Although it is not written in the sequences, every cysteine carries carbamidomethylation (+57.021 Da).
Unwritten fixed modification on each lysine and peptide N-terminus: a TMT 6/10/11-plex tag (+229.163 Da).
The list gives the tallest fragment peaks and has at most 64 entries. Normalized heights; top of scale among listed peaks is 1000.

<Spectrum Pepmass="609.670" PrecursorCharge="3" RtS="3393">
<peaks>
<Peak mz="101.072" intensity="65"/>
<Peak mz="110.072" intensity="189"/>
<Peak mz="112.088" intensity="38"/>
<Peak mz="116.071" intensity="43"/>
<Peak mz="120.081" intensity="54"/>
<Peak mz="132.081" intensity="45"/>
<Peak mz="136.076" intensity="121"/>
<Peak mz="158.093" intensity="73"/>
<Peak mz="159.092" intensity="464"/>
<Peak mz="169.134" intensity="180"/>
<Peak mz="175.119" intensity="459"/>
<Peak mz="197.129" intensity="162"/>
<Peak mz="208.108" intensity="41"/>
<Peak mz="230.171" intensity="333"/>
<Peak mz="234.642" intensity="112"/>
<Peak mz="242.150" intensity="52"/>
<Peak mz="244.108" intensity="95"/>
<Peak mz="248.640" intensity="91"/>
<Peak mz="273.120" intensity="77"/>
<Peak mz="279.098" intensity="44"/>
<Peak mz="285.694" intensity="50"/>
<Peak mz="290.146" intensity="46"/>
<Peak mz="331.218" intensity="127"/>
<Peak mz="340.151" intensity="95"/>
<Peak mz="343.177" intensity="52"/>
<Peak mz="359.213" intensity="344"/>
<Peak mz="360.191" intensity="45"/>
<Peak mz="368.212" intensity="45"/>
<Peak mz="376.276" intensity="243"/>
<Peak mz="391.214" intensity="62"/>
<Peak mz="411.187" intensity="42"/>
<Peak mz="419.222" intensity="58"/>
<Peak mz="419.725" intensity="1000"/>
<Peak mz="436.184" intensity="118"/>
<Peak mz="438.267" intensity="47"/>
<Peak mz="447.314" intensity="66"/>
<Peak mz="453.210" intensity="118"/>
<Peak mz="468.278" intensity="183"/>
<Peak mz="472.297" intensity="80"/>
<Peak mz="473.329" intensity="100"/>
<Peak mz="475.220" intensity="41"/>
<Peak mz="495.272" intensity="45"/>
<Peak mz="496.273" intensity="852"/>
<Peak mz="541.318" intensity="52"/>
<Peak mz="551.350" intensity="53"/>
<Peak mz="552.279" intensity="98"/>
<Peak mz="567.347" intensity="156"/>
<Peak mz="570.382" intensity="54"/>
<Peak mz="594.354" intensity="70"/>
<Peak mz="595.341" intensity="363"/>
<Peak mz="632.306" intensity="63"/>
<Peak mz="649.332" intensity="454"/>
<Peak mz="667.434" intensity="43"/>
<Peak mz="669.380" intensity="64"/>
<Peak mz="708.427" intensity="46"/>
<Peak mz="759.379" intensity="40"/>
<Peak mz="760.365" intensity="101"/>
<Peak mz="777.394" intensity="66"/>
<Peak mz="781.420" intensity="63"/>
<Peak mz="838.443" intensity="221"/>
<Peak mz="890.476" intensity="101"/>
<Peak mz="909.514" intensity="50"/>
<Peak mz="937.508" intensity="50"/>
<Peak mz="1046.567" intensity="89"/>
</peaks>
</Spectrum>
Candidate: EHVWGVLQPVYDR (90%)
Modifications: only the fixed ones
Calculated monoisotopic mass: 1825.9678 Da
Protein's organism: Mus musculus
Precursor neutral mass: 1825.988 Da
Order not fixed by the main ion series: none
Marked peaks: y1 at 175.119 | y2 at 290.146 | y3 at 453.210 | y4 at 552.279 | y5 at 649.332 | y6 at 777.394 | y7 at 890.476 | y8^2 at 495.272 | y9 at 1046.567 | b1 at 359.213 | b2 at 496.273 | b2^2 at 248.640 | b3 at 595.341 | b4 at 781.420 | b4^2 at 391.214 | b5 at 838.443 | b5^2 at 419.725 | b6 at 937.508 | y1-NH3 at 158.093 | y2-NH3 at 273.120 | y3-NH3 at 436.184 | y5-NH3 at 632.306 | y6-H2O at 759.379 | y6-NH3 at 760.365 | a1 at 331.218 | a2 at 468.278 | a3 at 567.347 | a6 at 909.514 | int. PV-CO at 169.134 | int. PV at 197.129 | int. LQ at 242.150 | int. WG at 244.108 | int. YD at 279.098 | int. VWG at 343.177 | int. PVY at 360.191 | int. PVYD at 475.220 | imm. Q at 101.072 | imm. H at 110.072 | imm. R-NH3 at 112.088 | imm. Y at 136.076 | imm. W at 159.092 | whole tag at 230.171

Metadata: The sample was prepared from Mus musculus. Recorded for this sample: material: skeletal muscle. The protein sample was treated with trypsin for digestion. Spectrometer: Q Exactive HF.